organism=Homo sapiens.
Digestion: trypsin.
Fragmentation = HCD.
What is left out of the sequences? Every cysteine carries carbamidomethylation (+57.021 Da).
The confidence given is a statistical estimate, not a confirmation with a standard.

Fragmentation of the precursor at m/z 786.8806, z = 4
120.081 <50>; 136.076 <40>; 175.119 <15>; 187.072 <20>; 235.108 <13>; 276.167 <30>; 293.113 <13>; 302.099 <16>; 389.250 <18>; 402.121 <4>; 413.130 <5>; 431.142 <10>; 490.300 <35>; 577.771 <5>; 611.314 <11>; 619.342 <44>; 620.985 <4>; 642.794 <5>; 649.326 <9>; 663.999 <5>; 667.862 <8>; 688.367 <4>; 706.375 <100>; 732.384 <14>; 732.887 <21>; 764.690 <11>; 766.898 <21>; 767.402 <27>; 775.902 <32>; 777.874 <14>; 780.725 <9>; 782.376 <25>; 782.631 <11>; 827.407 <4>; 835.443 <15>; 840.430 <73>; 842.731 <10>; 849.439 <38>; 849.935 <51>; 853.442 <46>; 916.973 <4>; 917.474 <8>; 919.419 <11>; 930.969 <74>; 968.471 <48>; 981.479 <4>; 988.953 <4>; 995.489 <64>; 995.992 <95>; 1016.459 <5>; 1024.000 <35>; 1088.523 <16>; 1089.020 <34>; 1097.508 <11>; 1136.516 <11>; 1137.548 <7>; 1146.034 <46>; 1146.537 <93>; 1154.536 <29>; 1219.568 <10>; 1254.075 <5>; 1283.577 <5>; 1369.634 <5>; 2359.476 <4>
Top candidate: ALSSQHQARIEIESFYEGEDFSETLTR picked at isotope +1, probability 0.90
Mods: none
Calculated mass: 3142.4843 Da
Share of listed intensity explained: 90%
Protein's organism: Homo sapiens
Order not fixed by the main ion series: A1-I12
Assignments: 120.081 imm F, 136.076 imm Y, 175.119 y(1), 187.072 EG internal, 235.108 SF internal, 276.167 y(2), 293.113 YE internal, 302.099 GED internal, 389.250 y(3), 431.142 EGED internal, 490.300 y(4), 577.771 y(10)++, 619.342 y(5), 620.985 b(16)+++, 663.999 b(17)+++, 667.862 b(12)++, 688.367 y(6)-H2O, 706.375 y(6), 732.384 b(13)++, 732.887 b(13)++ iso1, 766.898 b(14)-H2O++, 767.402 b(14)-H2O++ iso1, 775.902 b(14)++, 782.376 precursor-NH3++++, 782.631 precursor-NH3++++ iso1, 840.430 b(15)-H2O++, 849.439 b(15)++, 849.935 b(15)++ iso1, 853.442 y(7), 930.969 b(16)++, 968.471 y(8), 995.489 b(17)++, 995.992 b(17)++ iso1, 1024.000 b(18)++, 1088.523 b(19)++, 1089.020 b(19)++ iso1, 1097.508 y(9), 1136.516 y(10)-H2O, 1146.034 b(20)++, 1146.537 b(20)++ iso1, 1154.536 y(10), 1219.568 b(21)++, 1254.075 b(22)-H2O++, 1283.577 y(11)